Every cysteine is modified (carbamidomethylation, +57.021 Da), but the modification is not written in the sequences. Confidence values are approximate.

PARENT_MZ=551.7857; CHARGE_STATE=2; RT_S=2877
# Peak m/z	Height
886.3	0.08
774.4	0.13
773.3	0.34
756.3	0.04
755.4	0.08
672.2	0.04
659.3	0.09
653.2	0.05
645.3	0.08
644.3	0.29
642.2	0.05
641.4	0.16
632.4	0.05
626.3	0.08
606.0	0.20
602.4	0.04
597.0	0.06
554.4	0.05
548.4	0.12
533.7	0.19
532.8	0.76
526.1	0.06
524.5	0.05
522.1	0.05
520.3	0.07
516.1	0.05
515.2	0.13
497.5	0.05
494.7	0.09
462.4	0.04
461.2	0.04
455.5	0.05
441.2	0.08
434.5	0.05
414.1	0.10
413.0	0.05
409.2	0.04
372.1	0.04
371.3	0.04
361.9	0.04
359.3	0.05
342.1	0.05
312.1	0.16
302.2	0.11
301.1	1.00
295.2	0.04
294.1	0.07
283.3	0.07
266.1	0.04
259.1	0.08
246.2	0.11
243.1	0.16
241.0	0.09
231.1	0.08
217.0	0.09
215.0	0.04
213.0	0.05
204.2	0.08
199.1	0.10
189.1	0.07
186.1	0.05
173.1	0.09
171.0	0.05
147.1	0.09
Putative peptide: ESLEETLPGK (0.99)
Molecular formula: C47H79N11O19
Calculated mass: 1101.5554 Da
Mass error: +1.3 ppm
Share of listed intensity explained: 43%
Bonds covered: 8 of 9
Species: Filifactor alocis
Explained peaks: [(147.1, "y1"), (204.2, "y2"), (301.1, "y3"), (414.1, "y4"), (515.2, "y5"), (644.3, "y6"), (773.3, "y7"), (886.3, "y8"), (217.0, "b2"), (186.1, "y2-H2O"), (626.3, "y6-H2O"), (755.4, "y7-H2O"), (312.1, "b3-H2O"), (441.2, "b4-H2O"), (189.1, "a2"), (516.1, "y5 iso1"), (645.3, "y6 iso1"), (774.4, "y7 iso1")]

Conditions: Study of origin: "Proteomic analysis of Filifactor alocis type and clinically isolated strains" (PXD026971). Species: Filifactor alocis. The sample: material: cells; medium: fastidious anaerobe agar; time: 3 days; extract: tryptic digest (PreOmics iST). Digested with trypsin. Acquisition details: instrument Orbitrap Fusion, fragmentation HCD. Fragment m/z values are accurate only to about 0.5.